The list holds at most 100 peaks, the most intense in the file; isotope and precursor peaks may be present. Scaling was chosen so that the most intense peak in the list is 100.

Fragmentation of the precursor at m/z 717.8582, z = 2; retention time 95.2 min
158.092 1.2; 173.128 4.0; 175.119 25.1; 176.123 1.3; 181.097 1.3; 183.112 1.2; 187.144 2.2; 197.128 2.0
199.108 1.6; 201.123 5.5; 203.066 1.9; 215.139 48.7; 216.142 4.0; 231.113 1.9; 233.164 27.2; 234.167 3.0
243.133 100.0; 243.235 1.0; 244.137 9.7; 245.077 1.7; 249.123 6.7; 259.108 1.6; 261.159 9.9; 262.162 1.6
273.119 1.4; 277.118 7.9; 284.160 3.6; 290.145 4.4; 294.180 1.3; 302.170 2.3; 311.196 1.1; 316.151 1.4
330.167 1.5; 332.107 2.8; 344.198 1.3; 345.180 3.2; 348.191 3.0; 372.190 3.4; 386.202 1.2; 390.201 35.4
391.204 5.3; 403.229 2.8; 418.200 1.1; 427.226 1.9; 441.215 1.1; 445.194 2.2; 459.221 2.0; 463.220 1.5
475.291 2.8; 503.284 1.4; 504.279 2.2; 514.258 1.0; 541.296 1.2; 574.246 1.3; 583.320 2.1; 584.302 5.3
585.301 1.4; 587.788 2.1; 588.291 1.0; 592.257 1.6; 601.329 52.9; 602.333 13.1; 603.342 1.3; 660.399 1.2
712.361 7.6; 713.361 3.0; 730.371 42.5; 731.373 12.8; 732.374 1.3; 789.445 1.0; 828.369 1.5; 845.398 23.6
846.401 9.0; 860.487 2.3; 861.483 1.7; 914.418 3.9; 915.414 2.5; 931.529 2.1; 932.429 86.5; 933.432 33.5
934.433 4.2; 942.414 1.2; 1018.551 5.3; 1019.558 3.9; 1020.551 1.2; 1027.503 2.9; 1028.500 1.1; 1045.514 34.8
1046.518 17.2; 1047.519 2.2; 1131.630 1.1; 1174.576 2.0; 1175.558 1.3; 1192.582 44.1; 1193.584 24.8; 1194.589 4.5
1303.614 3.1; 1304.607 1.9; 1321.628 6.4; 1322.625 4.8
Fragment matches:
158.092 y1-NH3
173.128 internal LS-CO
175.119 y1
176.123 y1 isotope
181.097 internal PT-H2O
183.112 internal LS-H2O
199.108 internal PT
201.123 internal LS
203.066 internal SD
215.139 a2
216.142 a2 isotope
233.164 internal FL-CO
234.167 internal FL-CO isotope
243.133 b2
244.137 b2 isotope
245.077 internal DE
249.123 internal EF-CO
259.108 internal EF-H2O
261.159 internal FL
262.162 internal FL isotope
273.119 y2-NH3
277.118 internal EF
290.145 y2
316.151 internal LSD
330.167 internal TLD
332.107 internal SDE
348.191 internal FLS
372.190 b3-H2O
386.202 y3-NH3
390.201 b3
391.204 b3 isotope
403.229 y3
445.194 internal LSDE
463.220 internal FLSD
475.291 a4
503.284 b4
504.279 y4
514.258 y9-H2O++
583.320 y5-H2O
584.302 y5-NH3
585.301 y5-NH3 isotope
587.788 y10-H2O++
588.291 y10-H2O++ isotope
601.329 y5
602.333 y5 isotope
603.342 y5 2nd isotope
712.361 y6-H2O
713.361 y6-H2O isotope
730.371 y6
731.373 y6 isotope
732.374 y6 2nd isotope
828.369 y7-NH3
845.398 y7
846.401 y7 isotope
914.418 y8-H2O
915.414 y8-H2O isotope
932.429 y8
933.432 y8 isotope
934.433 y8 2nd isotope
1027.503 y9-H2O
1028.500 y9-H2O isotope
1045.514 y9
1046.518 y9 isotope
1047.519 y9 2nd isotope
1174.576 y10-H2O
1175.558 y10-NH3
1192.582 y10
1193.584 y10 isotope
1194.589 y10 2nd isotope
1303.614 y11-H2O
1304.607 y11-H2O isotope
1321.628 y11
1322.625 y11 isotope
Rank 1: IEFLSDEPTLDR (99%)
Mods: none; Calculated mass: 1433.7038 Da; Mass error: -1.4 ppm; Precursor neutral mass: 1433.702 Da

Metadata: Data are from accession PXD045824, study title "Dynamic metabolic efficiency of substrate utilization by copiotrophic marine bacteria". Species in the dataset: Alteromonas macleodii and Ruegeria pomeroyi DSS-3. Recorded for this sample: strain: DSS-3; material: cells; medium: acetate. Digested with trypsin. The experiment used Orbitrap Fusion as its mass spectrometer.